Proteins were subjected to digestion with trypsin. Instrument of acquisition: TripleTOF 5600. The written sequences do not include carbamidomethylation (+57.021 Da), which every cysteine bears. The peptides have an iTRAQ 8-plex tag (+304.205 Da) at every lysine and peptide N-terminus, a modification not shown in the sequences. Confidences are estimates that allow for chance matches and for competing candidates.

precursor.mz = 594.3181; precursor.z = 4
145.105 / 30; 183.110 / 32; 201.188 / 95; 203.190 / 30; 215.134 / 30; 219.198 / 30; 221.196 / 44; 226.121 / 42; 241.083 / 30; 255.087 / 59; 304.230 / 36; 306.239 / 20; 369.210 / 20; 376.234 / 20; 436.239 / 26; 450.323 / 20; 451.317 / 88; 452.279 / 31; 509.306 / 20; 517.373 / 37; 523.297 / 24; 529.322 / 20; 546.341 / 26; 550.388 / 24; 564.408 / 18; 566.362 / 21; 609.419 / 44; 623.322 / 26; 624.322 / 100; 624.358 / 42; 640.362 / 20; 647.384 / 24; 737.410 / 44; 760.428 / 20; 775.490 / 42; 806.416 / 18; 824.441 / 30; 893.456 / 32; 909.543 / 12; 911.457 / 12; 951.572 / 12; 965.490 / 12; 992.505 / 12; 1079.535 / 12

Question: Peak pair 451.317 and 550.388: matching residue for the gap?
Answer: The observed gap, 99.071, agrees with the residue mass of valine (V), 99.068.

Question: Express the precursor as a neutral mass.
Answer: Neutral mass = 4 × (m/z − 1.00728) = 2373.243 Da.

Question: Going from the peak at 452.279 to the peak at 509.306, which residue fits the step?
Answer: Difference 57.027, in line with glycine (G) (residue mass 57.021).

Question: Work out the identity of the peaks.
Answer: y1 +K = 451.317 | y2 +V = 550.388 | y4 +PQ = 775.490 | b1 +F = 452.279 | b2 +G = 509.306 | b3 +D = 624.322 | b4 +L = 737.410 | b5 +S = 824.441 | b6-H2O = 893.456

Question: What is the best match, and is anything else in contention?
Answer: FGDLSSVSAIM(+15.99)GNPQVK
Estimated probability: 0.99
Could also be: none

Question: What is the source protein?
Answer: Globin a1 (Hbb-b1, Q62669), residues 46 to 62 (shared; other genes: 2).

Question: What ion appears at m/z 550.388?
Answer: The ion y2 gives the peak at m/z 550.388; it corresponds to the last 2 residues (VK), charge 1+.

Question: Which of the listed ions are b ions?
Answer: b1, b2, b3, b4 and b5.

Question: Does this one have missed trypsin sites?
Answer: No.